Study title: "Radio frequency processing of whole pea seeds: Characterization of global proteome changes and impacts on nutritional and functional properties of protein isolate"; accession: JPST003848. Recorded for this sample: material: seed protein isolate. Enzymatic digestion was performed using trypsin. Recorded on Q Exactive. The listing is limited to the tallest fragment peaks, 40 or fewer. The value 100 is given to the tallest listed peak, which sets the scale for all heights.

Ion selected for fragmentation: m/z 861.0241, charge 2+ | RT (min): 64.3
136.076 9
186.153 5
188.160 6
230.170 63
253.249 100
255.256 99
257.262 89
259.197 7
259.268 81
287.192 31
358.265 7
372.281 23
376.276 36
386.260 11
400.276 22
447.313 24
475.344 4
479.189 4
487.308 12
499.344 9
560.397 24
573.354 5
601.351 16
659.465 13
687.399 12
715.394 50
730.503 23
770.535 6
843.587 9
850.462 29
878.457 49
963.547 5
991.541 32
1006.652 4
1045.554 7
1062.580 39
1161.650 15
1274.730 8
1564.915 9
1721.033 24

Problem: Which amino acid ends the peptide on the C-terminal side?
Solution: K, lysine.

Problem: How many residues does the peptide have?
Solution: It has 12 residues.

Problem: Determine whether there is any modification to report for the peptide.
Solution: Yes, report a TMT 6/10/11-plex tag on the N-terminus and a TMT 6/10/11-plex tag on K12.

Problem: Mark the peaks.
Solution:
| m/z | ion |
|---|---|
| 376.276 | y1 +K[TMT6plex] |
| 447.313 | y2 +A |
| 560.397 | y3 +L |
| 659.465 | y4 +V |
| 730.503 | y5 +A |
| 843.587 | y6 +I |
| 1006.652 | y7 +Y |
| 287.192 | b1 +[TMT6plex]-G |
| 400.276 | b2 +I |
| 487.308 | b3 +S |
| 601.351 | b4 +N |
| 715.394 | b5 +N |
| 878.457 | b6 +Y |
| 991.541 | b7 +I |
| 1062.580 | b8 +A |
| 1161.650 | b9 +V |
| 1274.730 | b10 +L |
| 358.265 | y1-H2O |
| 1045.554 | b8-NH3 |
| 259.197 | a1 |
| 372.281 | a2 |
| 573.354 | a4 |
| 687.399 | a5 |
| 850.462 | a6 |
| 963.547 | a7 |
| 1721.033 | prec |
| 479.189 | internal-SNNY |
| 136.076 | imm Y |
| 230.170 | intact tag |

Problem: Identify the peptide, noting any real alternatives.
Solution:
* [TMT6plex]-GISNNYIAVLAK[TMT6plex]: confident

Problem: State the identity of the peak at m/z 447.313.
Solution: The m/z 447.313 peak is y2, meaning the last 2 residues (AK), charge 1+.

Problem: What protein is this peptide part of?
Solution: Serine protease eda2 (KIW84_042964, A0A9D4XE43, Pisum sativum), residues 95 to 106.